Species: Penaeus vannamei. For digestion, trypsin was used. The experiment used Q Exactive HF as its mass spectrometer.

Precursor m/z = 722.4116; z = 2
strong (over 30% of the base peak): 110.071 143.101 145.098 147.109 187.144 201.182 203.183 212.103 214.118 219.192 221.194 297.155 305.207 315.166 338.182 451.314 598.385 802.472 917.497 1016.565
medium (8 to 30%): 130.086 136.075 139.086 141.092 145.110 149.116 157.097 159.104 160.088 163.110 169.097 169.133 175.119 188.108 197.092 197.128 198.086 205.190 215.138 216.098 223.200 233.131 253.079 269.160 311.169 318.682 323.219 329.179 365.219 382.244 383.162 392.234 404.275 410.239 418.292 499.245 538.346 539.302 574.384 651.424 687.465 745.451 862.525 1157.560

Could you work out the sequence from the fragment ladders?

Neutral mass 1442.809 Da (precursor m/z 722.4116, 2+).

Reading the y ions from the C-terminus, with water plus a proton (19.018) as the start:
y1 451.314: +432.296 = K(+304.21)
y2 598.385: +147.071 = F
y3 745.451: +147.066 = F
y4 802.472: +57.021 = G
y5 917.497: +115.025 = D
y6 1016.565: +99.068 = V
Step from the final y ion to the whole peptide (MH+): 427.25 = a stretch of undetermined residues

From the N-terminus, the b series, with one proton (1.007) as its origin:
b2 214.118: +213.111 = a mass that would fit G + R, or N + V
b3 315.166: +101.048 = T

Between the cleavages of b 315.166 and y 1016.565, by the precursor mass: 113.09 = L/I

Result: <gap 213.111>TLVDGFFK[iTRAQ8plex], incomplete where a mass is shown. I and L are not distinguished.

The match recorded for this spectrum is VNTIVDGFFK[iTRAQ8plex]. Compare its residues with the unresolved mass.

The gap of 213.111 is VN, calculated 213.111.
Whole peptide: calculated 1442.808 Da, measured 1442.809.

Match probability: 99%
Assigned peaks: y1 451.31, y2 598.39, y3 745.45, y4 802.47, y5 917.50, y6 1016.57, b2 214.12, b3 315.17, b2-NH3 197.09, b3-H2O 297.16, b4-H2O 410.24, internal NTI-H2O 311.17, internal NTI 329.18